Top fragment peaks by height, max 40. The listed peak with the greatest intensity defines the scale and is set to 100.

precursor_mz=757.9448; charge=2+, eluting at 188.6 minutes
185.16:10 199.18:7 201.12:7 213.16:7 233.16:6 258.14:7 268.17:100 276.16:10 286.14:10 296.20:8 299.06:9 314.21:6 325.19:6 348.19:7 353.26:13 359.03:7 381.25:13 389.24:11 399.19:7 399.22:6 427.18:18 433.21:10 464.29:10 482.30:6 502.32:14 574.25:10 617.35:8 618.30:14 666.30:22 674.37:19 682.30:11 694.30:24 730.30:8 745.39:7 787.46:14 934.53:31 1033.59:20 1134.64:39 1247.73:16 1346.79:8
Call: PAVITVFLGDLLEK
How sure: confident, 99%
Not ruled out: n/a
PTMs: none; Matched intensity: 73%; Protein: Glutamine synthetase (glnA, Q8KCK4); Position in protein: 393-406; Organism: Chlorobaculum tepidum; Observed mass: 1513.875 Da; Termini: one end was not made by the enzyme
Fragment annotation:
185.16 10 internal VI-CO
199.18 7 n/a
201.12 7 internal TV
213.16 7 internal VI
233.16 6 n/a
258.14 7 y2-H2O
268.17 100 b3
276.16 10 y2
286.14 10 internal LGD
296.20 8 internal VIT-H2O
299.06 9 n/a
314.21 6 internal VIT
325.19 6 n/a
348.19 7 internal TVF
353.26 13 a4
359.03 7 n/a
381.25 13 b4
389.24 11 y3
399.19 7 n/a
399.22 6 internal LGDL
427.18 18 n/a
433.21 10 internal FLGD
464.29 10 b5-H2O
482.30 6 b5
502.32 14 y4
574.25 10 n/a
617.35 8 y5
618.30 14 n/a
666.30 22 n/a
674.37 19 y6
682.30 11 n/a
694.30 24 n/a
730.30 8 n/a
745.39 7 n/a
787.46 14 y7
934.53 31 y8
1033.59 20 y9
1134.64 39 y10
1247.73 16 y11
1346.79 8 y12

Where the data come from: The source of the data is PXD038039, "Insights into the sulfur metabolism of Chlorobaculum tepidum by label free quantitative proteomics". Species of origin: Chlorobaculum tepidum TLS. Sample conditions: material: whole cell lysate; time: 40 hours post incubation. Protein digestion was performed with trypsin. Fragmentation | HCD.